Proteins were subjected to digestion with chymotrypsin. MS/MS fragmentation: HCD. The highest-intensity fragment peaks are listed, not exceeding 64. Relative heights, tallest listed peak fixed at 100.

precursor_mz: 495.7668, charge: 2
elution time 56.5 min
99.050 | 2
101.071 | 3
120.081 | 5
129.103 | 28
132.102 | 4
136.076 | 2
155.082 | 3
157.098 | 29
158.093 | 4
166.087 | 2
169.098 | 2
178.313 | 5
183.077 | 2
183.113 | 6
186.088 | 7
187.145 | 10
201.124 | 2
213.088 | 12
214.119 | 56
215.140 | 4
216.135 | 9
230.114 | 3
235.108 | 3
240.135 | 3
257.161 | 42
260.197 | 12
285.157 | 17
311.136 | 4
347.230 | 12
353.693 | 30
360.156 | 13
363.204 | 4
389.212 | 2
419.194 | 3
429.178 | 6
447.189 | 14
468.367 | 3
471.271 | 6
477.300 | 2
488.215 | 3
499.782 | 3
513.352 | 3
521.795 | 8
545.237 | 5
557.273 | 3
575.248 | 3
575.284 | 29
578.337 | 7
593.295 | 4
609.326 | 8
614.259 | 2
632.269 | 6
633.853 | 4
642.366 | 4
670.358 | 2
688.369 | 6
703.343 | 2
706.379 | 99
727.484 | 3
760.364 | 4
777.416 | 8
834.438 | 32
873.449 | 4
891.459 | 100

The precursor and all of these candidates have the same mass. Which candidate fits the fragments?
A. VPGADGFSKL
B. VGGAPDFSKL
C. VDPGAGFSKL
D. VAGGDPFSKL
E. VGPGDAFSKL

Which one? B, VGGAPDFSKL.

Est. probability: 0.99
Peak labels: {"y(1)": 132.102, "y(2)": 260.197, "y(3)": 347.230, "y(5)": 609.326, "y(6)": 706.379, "y(6)++": 353.693, "y(7)": 777.416, "y(7)++": 389.212, "y(8)": 834.438, "y(9)": 891.459, "b(2)": 157.098, "b(3)": 214.119, "b(4)": 285.157, "y(6)-H2O": 688.369, "y(9)-H2O": 873.449, "a(2)": 129.103, "a(4)": 257.161, "internal AP": 169.098, "internal GGA": 186.088, "internal PD": 213.088, "internal SK": 216.135, "internal FS": 235.108, "internal PDF": 360.156, "internal FSK": 363.204, "internal PDFS": 447.189, "internal PDFSK": 575.284, "immonium F": 120.081}